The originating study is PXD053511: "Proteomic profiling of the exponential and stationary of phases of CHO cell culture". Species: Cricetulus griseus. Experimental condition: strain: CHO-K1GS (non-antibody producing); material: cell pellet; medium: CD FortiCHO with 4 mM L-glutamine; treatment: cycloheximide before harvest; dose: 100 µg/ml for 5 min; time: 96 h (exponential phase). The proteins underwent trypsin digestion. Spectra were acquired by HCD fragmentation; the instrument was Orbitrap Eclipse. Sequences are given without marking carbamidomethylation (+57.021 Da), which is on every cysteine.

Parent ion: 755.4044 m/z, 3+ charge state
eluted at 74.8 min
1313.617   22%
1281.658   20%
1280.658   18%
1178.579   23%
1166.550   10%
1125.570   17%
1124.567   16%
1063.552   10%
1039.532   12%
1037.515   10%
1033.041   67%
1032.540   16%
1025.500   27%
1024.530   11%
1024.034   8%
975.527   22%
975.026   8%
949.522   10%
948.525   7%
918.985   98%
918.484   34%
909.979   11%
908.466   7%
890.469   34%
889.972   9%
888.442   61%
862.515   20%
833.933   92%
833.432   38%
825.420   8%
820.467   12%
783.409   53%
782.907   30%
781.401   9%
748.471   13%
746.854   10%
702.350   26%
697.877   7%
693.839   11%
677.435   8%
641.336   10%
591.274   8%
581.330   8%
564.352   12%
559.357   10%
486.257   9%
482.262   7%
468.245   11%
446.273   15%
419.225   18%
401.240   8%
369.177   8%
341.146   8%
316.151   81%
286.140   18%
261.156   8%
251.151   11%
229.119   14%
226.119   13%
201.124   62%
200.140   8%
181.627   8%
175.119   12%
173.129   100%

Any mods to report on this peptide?
None to report.

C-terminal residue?
K, that is, lysine.

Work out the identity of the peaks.
261.16 y2; 419.23 y4; 591.27 y6; 888.44 y9; 1025.50 y10; 1124.57 y11; 1280.66 y13; 782.91 y16^2; 833.43 y17^2; 889.97 y18^2; 918.48 y19^2; 975.03 y20^2; 1032.54 y21^2; 201.12 b2; 316.15 b3; 486.26 b5; 909.98 y19-NH3^2; 1024.03 y21-NH3^2; 468.25 b5-H2O; 581.33 b6-H2O; 1024.53 b11-NH3; 173.13 a2; 229.12 DL internal; 286.14 DLG internal; 783.41 y16^2 isotope; 1125.57 y11 isotope; 1281.66 y13 isotope

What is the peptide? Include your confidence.
TVDLGLTGNLGVVHPSLGDSANK 0.99